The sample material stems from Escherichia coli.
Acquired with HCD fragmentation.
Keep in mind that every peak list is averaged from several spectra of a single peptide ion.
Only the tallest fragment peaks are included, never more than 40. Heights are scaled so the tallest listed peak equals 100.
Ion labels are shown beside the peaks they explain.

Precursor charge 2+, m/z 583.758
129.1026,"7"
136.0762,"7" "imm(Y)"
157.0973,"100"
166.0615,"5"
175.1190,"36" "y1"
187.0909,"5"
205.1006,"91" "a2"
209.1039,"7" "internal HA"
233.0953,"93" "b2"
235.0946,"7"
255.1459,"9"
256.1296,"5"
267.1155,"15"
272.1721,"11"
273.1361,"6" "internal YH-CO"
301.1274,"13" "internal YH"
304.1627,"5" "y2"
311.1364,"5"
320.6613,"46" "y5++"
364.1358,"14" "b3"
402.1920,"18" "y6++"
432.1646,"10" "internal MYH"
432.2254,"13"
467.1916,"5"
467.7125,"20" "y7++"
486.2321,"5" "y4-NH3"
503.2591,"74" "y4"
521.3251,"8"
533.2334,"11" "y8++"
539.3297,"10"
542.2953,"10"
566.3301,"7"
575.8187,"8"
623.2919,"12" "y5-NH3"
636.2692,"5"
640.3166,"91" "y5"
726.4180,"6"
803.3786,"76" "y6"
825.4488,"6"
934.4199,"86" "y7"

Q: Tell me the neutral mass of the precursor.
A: With 1.00728 as the proton mass, (m/z − 1.00728) × 2 = 1165.501 Da.

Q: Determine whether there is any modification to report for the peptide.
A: No, none.

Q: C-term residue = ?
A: Arginine, symbol R.

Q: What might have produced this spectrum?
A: TMMYHAQER
Certainty: 99%

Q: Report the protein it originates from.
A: Respiratory nitrate reductase 1 alpha chain (narG, P09152), residues 1160 to 1168 (other genes whose proteins hold it: 1).

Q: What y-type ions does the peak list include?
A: y1, y2, y4, y5, y6, y7 and y8.